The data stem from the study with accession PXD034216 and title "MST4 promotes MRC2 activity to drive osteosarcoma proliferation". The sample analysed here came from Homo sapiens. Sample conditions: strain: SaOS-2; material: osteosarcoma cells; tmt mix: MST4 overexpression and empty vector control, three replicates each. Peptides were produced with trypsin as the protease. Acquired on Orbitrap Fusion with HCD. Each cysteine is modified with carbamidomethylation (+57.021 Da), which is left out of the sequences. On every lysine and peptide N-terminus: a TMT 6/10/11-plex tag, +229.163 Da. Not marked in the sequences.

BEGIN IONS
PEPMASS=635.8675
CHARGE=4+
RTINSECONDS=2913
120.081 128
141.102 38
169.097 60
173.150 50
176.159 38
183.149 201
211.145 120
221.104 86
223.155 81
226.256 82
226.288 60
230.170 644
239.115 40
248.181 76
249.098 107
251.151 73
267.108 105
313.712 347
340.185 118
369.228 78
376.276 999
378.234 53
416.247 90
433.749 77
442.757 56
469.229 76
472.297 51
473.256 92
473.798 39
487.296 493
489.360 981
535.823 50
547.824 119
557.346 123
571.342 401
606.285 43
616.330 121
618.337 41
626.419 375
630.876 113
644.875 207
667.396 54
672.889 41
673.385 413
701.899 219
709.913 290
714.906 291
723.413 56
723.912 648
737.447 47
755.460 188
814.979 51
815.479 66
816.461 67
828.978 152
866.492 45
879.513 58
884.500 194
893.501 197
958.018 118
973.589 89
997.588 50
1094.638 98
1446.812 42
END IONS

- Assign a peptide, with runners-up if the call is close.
  1. WAEKPAFGTPLEEHLK (very high, 99%)

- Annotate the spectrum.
  - Imm-F, 120.081
- int. PA-CO, 141.102
- int. PA, 169.097
- int. PL-CO, 183.149
- int. PL, 211.145
- int. HL-CO, 223.155
- whole tag, 230.170
- int. EH-CO, 239.115
- int. EH-H2O, 249.098
- int. HL, 251.151
- int. EH, 267.108
- y3²⁺, 313.712
- int. PLE, 340.185
- y4-H2O²⁺, 369.228
- y1, 376.276
- y4²⁺, 378.234
- b1, 416.247
- y5-H2O²⁺, 433.749
- y5²⁺, 442.757
- int. PLEE, 469.229
- y2, 489.360
- b5²⁺, 535.823
- y7²⁺, 547.824
- b6²⁺, 571.342
- int. PLEEH, 606.285
- b3, 616.330
- y3, 626.419
- b7²⁺, 644.875
- b8²⁺, 673.385
- b9-H2O²⁺, 714.906
- b9²⁺, 723.912
- y4-H2O, 737.447
- y4, 755.460
- b11²⁺, 828.978
- y5-H2O, 866.492
- y5, 884.500
- b12²⁺, 893.501
- b13²⁺, 958.018
- b4, 973.589
- y6, 997.588
- y7, 1094.638
- b9, 1446.812

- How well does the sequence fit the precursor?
  The calculated value is m/z 635.8675, and the resulting error is +0.1 ppm.

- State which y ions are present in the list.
  y1, y2, y3, y4, y5, y6 and y7.

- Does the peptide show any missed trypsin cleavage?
  No.

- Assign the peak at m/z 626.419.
  m/z 626.419 is assigned as y3, that is, the last 3 residues (HLK), charge 1+.